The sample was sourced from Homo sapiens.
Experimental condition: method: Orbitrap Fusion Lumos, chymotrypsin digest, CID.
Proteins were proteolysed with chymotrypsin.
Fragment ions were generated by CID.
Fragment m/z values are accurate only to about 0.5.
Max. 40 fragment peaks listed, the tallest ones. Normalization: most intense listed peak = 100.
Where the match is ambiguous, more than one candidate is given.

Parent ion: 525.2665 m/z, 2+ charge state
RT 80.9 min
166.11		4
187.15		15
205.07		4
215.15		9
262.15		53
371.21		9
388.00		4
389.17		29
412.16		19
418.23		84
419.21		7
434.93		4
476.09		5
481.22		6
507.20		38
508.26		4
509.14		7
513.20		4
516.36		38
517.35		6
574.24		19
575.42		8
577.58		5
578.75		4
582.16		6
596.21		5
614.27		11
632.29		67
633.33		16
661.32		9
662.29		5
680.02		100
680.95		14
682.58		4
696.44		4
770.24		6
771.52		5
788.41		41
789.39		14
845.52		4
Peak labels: 205.07 y1 +W, 262.15 y2 +G, 418.23 y4 +GV, 574.24 y6 +GV, 661.32 y7 +S, 389.17 b4, 476.09 b5 +S, 632.29 b7 +GV, 788.41 b9 +GV, 845.52 b10 +G, 187.15 y1-H2O, 371.21 b4-H2O, 614.27 b7-H2O, 516.36 parent-H2O++, 419.21 y4 isotope, 575.42 y6 isotope, 633.33 b7 isotope, 662.29 y7 isotope, 789.39 b9 isotope
Peptide matches: {"SLSTSGVGVGW": "firm"}
Elemental formula: C46H72N12O16 | Calculated monoisotopic mass: 1048.5189 Da | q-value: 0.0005 | Species: Homo sapiens | Precursor neutral mass: 1048.518 Da